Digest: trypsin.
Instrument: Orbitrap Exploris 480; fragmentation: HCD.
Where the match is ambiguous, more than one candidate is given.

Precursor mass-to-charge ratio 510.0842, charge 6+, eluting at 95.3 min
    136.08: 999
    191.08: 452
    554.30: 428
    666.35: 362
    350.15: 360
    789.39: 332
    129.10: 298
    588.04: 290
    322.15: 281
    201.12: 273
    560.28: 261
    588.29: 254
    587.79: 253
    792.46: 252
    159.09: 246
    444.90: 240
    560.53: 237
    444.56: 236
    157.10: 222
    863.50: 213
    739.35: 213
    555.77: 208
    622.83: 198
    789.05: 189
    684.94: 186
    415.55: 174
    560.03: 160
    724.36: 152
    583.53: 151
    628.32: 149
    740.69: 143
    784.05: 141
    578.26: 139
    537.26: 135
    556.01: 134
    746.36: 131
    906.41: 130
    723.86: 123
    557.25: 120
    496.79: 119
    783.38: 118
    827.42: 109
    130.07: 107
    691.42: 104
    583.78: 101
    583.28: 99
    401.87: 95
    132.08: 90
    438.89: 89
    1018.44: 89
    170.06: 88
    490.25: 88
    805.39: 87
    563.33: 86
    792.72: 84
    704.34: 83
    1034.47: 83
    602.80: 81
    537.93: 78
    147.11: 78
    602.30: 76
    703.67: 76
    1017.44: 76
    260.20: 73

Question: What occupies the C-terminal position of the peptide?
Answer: Lysine, i.e. K.

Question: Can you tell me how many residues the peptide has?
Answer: Length: 24 residues.

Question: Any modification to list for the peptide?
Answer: Nope.

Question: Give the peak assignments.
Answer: 129.10 = y1-H2O, 136.08 = imm. Y, 147.11 = y1, 159.09 = imm. W, 201.12 = y2-NH3, 322.15 = a2, 350.15 = b2, 415.55 = y10^3, 444.56 = y11^3, 444.90 = y11^3 13C, 496.79 = y8^2, 537.26 = y13^3, 554.30 = y9^2, 578.26 = b4, 622.83 = y10^2, 666.35 = b10^2, 723.86 = b11^2, 724.36 = b11^2 13C, 746.36 = y18^3, 789.05 = y19^3, 789.39 = y19^3 13C, 805.39 = b12^2, 906.41 = b14^2

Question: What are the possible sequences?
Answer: YWLDIQLRWGDYDSHDVERYARAK
Estimated probability: 99%
Lower-ranked matches: none close

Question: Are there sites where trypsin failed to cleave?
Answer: 3, on the C-terminal side of R8, R19 and R22.

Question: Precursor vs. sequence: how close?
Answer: With a calculated m/z of 510.0862, the error comes to -4.0 ppm.